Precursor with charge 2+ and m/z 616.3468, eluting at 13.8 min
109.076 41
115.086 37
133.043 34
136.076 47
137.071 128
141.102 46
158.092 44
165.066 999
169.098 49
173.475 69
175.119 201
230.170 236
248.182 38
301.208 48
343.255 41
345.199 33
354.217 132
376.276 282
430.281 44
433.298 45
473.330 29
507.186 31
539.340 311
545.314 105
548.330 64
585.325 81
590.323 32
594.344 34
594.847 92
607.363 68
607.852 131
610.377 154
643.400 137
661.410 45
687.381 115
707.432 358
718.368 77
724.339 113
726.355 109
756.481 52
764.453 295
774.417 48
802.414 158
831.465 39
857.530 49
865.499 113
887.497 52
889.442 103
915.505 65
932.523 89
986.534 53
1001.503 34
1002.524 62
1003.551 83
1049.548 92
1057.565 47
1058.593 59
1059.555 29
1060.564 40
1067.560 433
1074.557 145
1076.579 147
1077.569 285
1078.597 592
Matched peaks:
175.119,y1 +R
687.381,y6
889.442,y8 +SD
343.255,b1 +(+229.16)-I
430.281,b2 +S
545.314,b3 +D
802.414,b5 +QE
915.505,b6 +L
986.534,b7 +A
1057.565,b8 +A
158.092,y1-NH3
774.417,a5
230.170,tag ion
ID: (+229.16)-ISDQELAAR, fairly confident
Modified residues: a TMT 6/10/11-plex tag on the N-terminus | Monoisotopic mass: 1230.6771 Da | Explained intensity: 16% | Backbone bonds with an ion: 7 of 8 | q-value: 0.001 | Protein's organism: Chlamydomonas reinhardtii | Precursor neutral mass: 1230.679 Da | Residues the ladder does not order: Q4-E5

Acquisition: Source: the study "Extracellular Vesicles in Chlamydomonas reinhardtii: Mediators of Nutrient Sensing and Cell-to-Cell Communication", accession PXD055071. Origin (species): Chlamydomonas reinhardtii. Experimental condition: material: extracellular vesicles from culture medium. Protease: trypsin. The instrument was Orbitrap Fusion, and the fragmentation method was HCD.